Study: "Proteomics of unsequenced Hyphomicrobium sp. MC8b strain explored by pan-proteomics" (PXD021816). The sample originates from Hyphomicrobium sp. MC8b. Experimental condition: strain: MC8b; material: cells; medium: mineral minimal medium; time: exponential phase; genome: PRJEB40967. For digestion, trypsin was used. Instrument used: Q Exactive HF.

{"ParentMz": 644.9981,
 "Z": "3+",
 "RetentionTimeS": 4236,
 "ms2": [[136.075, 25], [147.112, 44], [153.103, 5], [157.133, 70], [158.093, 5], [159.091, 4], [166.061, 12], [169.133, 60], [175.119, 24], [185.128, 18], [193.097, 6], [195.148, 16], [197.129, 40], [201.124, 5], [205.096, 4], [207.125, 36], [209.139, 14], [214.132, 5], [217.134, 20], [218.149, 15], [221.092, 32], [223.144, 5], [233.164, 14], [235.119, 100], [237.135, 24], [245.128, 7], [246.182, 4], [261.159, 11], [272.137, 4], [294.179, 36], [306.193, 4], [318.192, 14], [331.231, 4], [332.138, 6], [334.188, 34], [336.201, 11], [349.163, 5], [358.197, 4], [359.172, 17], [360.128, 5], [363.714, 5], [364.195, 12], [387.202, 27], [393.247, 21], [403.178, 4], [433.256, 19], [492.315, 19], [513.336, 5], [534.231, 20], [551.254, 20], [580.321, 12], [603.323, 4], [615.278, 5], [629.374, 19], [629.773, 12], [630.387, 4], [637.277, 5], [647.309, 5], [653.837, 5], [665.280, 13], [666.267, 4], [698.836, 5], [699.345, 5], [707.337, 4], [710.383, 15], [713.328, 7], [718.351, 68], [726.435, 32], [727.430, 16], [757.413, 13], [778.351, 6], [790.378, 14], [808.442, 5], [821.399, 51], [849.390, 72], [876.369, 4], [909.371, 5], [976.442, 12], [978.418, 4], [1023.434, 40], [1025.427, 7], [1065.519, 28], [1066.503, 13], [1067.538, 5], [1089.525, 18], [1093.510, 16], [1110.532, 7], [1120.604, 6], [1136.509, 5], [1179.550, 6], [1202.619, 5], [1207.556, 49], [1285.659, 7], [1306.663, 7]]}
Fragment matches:
| m/z | ion |
|---|---|
| 147.112 | y1 |
| 294.179 | y2 |
| 393.247 | y3 |
| 197.129 | y3^2+ |
| 492.315 | y4 |
| 629.374 | y5 |
| 726.435 | y6 |
| 363.714 | y6^2+ |
| 185.128 | b2 |
| 603.323 | b5 |
| 718.351 | b6 |
| 849.390 | b7 |
| 1093.510 | b9 |
| 1207.556 | b10 |
| 157.133 | a2 |
| 821.399 | a7 |
| 1065.519 | a9 |
| 334.188 | int(PHV) |
| 336.201 | int(HVV) |
| 349.163 | int(NPH) |
| 359.172 | int(PFN) |
| 403.178 | int(RDM) |
| 433.256 | int(PHVV) |
| 534.231 | int(FDRD) |
| 580.321 | int(PHVVF) |
Assignment: ALFDRDMPFNPHVVFK
ID confidence: secure, 99%
Modified residues: none | Formula: C91H133N23O22S | Calculated monoisotopic mass: 1931.9716 Da | Matched intensity: 46% | Backbone bonds with an ion: 11 of 15 | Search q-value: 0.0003 | Precursor neutral mass: 1931.972 Da